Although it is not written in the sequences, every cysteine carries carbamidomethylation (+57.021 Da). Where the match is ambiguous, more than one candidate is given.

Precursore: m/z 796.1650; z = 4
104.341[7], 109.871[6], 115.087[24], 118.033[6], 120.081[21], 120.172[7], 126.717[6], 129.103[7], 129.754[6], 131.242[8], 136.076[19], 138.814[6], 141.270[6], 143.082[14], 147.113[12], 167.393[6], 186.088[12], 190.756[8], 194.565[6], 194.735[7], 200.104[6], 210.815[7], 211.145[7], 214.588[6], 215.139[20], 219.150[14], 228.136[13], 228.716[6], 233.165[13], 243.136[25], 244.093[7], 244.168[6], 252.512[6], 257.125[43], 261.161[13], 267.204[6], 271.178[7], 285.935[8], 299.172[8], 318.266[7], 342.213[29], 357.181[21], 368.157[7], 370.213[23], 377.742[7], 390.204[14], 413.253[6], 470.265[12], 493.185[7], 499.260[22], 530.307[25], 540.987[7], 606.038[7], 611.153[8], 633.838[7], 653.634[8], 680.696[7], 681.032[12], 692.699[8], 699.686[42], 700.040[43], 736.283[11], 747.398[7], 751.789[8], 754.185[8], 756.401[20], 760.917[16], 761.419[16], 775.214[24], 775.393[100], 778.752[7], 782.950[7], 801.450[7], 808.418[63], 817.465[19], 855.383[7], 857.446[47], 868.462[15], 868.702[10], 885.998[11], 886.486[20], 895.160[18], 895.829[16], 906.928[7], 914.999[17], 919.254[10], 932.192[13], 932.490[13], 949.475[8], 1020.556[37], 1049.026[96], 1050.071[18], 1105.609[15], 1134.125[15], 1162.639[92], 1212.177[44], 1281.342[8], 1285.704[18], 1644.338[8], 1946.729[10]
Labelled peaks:
y_10^2	530.307
y_20^2	1049.026
y_20^3	699.686
y_22^3 +GI	756.401
y_23^3 +G	775.393
y_24^3 +V	808.418
y_25^3 +F	857.446
b_2 +AA	143.082
b_3 +G	200.104
b_4 +G	257.125
b_5 +I	370.213
b_6 +E	499.260
y_7-17	801.450
a_2	115.087
a_5	342.213
int. AGG	186.088
int. GGI	228.136
int. AGGI	299.172
int. GGIE	357.181
int. ELF	390.204
F immonium	120.081
Plausible peptides:
#1 AAGGIELFVGGIGPDGHIAFNEPGSSLVSRTR [fairly confident, 90%]
Modifications: none
Molecular formula: C140H221N41O44
Theoretical neutral mass: 3180.6316 Da
Precursor error: -0.2 ppm
Neutral mass: 3180.631 Da

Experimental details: The sample analysed here came from Homo sapiens. The protease here was trypsin. Fragmented by HCD.